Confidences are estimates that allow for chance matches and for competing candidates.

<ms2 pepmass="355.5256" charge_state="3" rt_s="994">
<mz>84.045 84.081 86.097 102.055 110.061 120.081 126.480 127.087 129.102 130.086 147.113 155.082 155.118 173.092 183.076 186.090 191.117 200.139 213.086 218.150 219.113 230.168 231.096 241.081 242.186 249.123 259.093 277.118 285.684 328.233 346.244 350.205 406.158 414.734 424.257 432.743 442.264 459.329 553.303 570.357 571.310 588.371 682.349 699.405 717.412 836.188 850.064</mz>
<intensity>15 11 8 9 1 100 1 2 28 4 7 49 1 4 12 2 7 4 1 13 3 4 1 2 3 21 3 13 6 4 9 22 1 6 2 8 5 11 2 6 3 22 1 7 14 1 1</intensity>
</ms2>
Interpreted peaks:
147.113: y1
218.150: y2
346.244: y3
459.329: y4
230.168: y4++
588.371: y5
717.412: y6
432.743: y7++
129.102: y1-H2O
130.086: y1-NH3
200.139: y2-H2O
328.233: y3-H2O
570.357: y5-H2O
285.684: y5-H2O++
699.405: y6-H2O
350.205: y6-H2O++
183.076: b2-H2O
102.055: a1
173.092: a2
191.117: AF-CO internal
219.113: AF internal
231.096: EE-CO internal
241.081: EE-H2O internal
242.186: LK internal
249.123: FE-CO internal
259.093: EE internal
277.118: FE internal
406.158: FEE internal
442.264: ELKA internal
84.045: E-H2O immonium
84.081: K-NH3 immonium
86.097: L/I immonium
120.081: F immonium
Match: EAFEELKAK
Probability correct: 99%
Modified residues: none
Theoretical neutral mass: 1063.5550 Da
Matched intensity: 84%
Bonds covered: 7 of 8
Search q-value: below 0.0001
Neutral mass: 1063.555 Da
Stretches of unproven order: E1-A2

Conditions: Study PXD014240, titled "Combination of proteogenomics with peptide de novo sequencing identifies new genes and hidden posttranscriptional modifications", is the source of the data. Organism: Sordaria macrospora. Proteins were digested with trypsin.